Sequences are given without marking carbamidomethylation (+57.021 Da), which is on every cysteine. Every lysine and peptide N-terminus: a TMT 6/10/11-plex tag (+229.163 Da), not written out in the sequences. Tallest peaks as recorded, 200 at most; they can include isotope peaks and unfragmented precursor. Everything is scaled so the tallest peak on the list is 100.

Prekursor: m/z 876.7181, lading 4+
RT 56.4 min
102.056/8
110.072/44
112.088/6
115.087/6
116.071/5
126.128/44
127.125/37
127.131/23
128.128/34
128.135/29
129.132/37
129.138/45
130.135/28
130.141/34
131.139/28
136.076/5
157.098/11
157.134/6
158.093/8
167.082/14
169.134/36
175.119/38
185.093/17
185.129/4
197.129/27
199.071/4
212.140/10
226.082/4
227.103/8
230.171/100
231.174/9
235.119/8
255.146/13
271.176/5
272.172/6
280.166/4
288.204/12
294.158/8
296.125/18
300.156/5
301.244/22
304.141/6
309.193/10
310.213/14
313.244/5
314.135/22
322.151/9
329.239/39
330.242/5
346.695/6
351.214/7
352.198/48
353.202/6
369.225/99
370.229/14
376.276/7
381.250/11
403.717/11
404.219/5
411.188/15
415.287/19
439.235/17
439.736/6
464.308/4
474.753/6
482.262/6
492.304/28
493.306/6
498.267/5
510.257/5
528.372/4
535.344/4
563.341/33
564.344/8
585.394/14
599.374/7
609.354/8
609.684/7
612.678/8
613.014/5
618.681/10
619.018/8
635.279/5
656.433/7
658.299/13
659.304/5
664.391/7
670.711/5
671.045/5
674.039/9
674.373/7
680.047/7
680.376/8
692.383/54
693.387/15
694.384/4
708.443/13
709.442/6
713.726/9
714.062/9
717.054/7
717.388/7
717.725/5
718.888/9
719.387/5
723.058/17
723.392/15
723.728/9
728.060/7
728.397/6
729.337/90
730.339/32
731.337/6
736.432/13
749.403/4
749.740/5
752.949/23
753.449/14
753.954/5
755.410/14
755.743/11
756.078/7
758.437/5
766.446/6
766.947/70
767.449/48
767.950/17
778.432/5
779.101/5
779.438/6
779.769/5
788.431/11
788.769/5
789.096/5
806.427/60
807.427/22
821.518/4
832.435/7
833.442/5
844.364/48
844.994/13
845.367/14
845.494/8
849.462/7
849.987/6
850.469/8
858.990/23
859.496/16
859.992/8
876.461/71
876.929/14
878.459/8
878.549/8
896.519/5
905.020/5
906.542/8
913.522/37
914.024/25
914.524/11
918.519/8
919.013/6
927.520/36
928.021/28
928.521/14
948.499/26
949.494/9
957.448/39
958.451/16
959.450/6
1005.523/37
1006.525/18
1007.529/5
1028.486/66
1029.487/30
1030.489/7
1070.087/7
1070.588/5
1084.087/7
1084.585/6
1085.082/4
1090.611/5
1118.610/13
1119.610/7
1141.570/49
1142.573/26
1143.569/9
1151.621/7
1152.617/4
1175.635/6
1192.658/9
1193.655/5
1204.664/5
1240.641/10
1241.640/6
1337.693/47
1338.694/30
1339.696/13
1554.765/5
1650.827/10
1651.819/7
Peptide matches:
#1 VYAENAAGIGKPSHPSEPVLAIDACEPPR | near certain
Modifications: only the fixed ones
Theoretical neutral mass: 3502.8284 Da
Precursor error: +4.2 ppm
Intensity explained: 79%
Bond coverage: 25 of 28
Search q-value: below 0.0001
Taxon: Mus musculus
Measured neutral mass: 3502.843 Da
Order not fixed by the main ion series: P12-S13, P15-S16
Matched peaks: 175.119 is y(1) | 272.172 is y(2) | 369.225 is y(3) | 498.267 is y(4) | 658.299 is y(5) | 729.337 is y(6) | 844.364 is y(7) | 957.448 is y(8) | 1028.486 is y(9) | 1141.570 is y(10) | 1240.641 is y(11) | 1337.693 is y(12) | 1650.827 is y(15) | 329.239 is b(1) | 492.304 is b(2) | 563.341 is b(3) | 692.383 is b(4) | 806.427 is b(5) | 948.499 is b(7) | 1005.523 is b(8) | 1118.610 is b(9) | 1175.635 is b(10) | 766.947 is b(11)^2+ | 858.990 is b(13)^2+ | 927.520 is b(14)^2+ | 618.681 is b(14)^3+ | 680.047 is b(16)^3+ | 1084.087 is b(17)^2+ | 723.058 is b(17)^3+ | 755.410 is b(18)^3+ | 788.431 is b(19)^3+ | 158.093 is y(1)-NH3 | 255.146 is y(2)-NH3 | 351.214 is y(3)-H2O | 352.198 is y(3)-NH3 | 758.437 is b(11)-NH3^2+ | 849.987 is b(13)-H2O^2+ | 850.469 is b(13)-NH3^2+ | 918.519 is b(14)-H2O^2+ | 301.244 is a(1) | 464.308 is a(2) | 535.344 is a(3) | 664.391 is a(4) | 778.432 is a(5) | 1090.611 is a(9) | 157.098 is PS-CO internal | 157.134 is LA-CO internal | 167.082 is PS-H2O internal | 169.134 is PV-CO internal | 185.093 is PS internal | 185.129 is LA internal | 197.129 is PV internal | 227.103 is EP internal | 235.119 is HP internal | 296.125 is PSE-H2O internal | 300.156 is AID internal | 304.141 is PSH-H2O internal | 310.213 is PVL internal | 314.135 is PSE internal | 322.151 is PSH internal | 381.250 is PVLA internal | 411.188 is PSEP internal | 415.287 is GK internal | 510.257 is PSEPV internal | 528.372 is IGK internal | 585.394 is GIGK internal | 599.374 is GKPS internal | 635.279 is PSHPSE internal | 102.056 is imm E | 110.072 is imm H | 112.088 is imm R-NH3 | 136.076 is imm Y | 230.171 is tag ion | 126.128 is reporter | 127.125 is reporter | 127.131 is reporter | 128.128 is reporter | 128.135 is reporter | 129.132 is reporter | 129.138 is reporter | 130.135 is reporter | 130.141 is reporter | 131.139 is reporter | 231.174 is tag ion iso1 | 330.242 is b(1) iso1 | 353.202 is y(3)-NH3 iso1 | 370.229 is y(3) iso1 | 493.306 is b(2) iso1 | 564.344 is b(3) iso1 | 619.018 is b(14)^3+ iso1 | 659.304 is y(5) iso1 | 680.376 is b(16)^3+ iso1 | 693.387 is b(4) iso1 | 694.384 is b(4) iso2 | 723.392 is b(17)^3+ iso1 | 723.728 is b(17)^3+ iso2 | 730.339 is y(6) iso1 | 731.337 is y(6) iso2 | 755.743 is b(18)^3+ iso1 | 756.078 is b(18)^3+ iso2 | 767.449 is b(11)^2+ iso1 | 767.950 is b(11)^2+ iso2 | 788.769 is b(19)^3+ iso1 | 789.096 is b(19)^3+ iso2 | 807.427 is b(5) iso1 | 845.367 is y(7) iso1 | 859.496 is b(13)^2+ iso1 | 859.992 is b(13)^2+ iso2 | 919.013 is b(14)-H2O^2+ iso1 | 928.021 is b(14)^2+ iso1 | 928.521 is b(14)^2+ iso2 | 958.451 is y(8) iso1 | 959.450 is y(8) iso2 | 1006.525 is b(8) iso1 | 1007.529 is b(8) iso2 | 1029.487 is y(9) iso1 | 1030.489 is y(9) iso2 | 1084.585 is b(17)^2+ iso1 | 1085.082 is b(17)^2+ iso2 | 1119.610 is b(9) iso1 | 1142.573 is y(10) iso1 | 1143.569 is y(10) iso2 | 1241.640 is y(11) iso1 | 1338.694 is y(12) iso1 | 1339.696 is y(12) iso2 | 1651.819 is y(15) iso1

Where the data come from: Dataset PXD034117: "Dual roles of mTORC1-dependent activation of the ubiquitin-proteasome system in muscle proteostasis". The sample was taken from Mus musculus. Sample details: material: skeletal muscle. The protein sample was treated with trypsin for digestion. Analysis was carried out on Q Exactive HF.